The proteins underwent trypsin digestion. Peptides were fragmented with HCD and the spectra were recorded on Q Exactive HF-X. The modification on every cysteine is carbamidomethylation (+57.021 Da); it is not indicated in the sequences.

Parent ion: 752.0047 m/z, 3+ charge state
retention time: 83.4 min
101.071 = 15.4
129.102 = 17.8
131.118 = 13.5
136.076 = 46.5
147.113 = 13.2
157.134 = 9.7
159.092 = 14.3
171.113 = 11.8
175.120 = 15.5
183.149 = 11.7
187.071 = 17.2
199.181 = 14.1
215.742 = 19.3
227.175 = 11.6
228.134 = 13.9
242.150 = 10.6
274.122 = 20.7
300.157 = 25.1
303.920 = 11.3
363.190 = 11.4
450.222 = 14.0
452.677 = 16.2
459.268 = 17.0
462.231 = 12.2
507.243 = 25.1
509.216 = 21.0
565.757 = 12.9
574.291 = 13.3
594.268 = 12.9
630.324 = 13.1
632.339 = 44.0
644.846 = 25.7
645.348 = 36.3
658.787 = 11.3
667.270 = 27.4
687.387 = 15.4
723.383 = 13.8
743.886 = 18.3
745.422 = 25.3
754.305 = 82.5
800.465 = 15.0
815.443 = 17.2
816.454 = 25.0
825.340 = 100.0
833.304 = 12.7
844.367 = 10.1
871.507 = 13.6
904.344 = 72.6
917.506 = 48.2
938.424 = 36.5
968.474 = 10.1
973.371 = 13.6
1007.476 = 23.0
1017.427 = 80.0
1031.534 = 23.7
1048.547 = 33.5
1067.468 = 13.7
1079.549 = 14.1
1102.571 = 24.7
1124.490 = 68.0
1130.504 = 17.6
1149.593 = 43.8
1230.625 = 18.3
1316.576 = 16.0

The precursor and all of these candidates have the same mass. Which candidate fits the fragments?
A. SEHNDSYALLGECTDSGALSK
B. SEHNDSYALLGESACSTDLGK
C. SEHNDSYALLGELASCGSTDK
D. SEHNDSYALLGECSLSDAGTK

C (SEHNDSYALLGELASCGSTDK). Looking at matched b and y ions, we get 14 for A, 14 for B, 20 for C and 14 for D.

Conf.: 99%
Ion assignments: 129.102 is y(1)-H2O, 136.076 is Y immonium, 147.113 is y(1), 171.113 is LG internal, 187.071 is GE internal, 199.181 is LL-CO internal, 227.175 is LL internal, 300.157 is LGE internal, 363.190 is y(3), 450.222 is y(4), 452.677 is b(8)++, 507.243 is y(5), 509.216 is b(9)++, 565.757 is b(10)++, 594.268 is b(11)++, 658.787 is b(12)++, 667.270 is y(6), 754.305 is y(7), 825.340 is y(8), 833.304 is b(7), 904.344 is b(8), 938.424 is y(9), 1017.427 is b(9), 1067.468 is y(10), 1124.490 is y(11), 1130.504 is b(10), 1316.576 is b(12)
Probably mixed in: GGLQTMTALGIDTAR, 2+, precursor 752.89. Ions: 175.120 is y(1), 228.134 is b(3), 462.231 is y(4), 632.339 is y(6), 745.422 is y(7), 816.454 is y(8), 917.506 is y(9), 1048.547 is y(10), 1149.593 is y(11)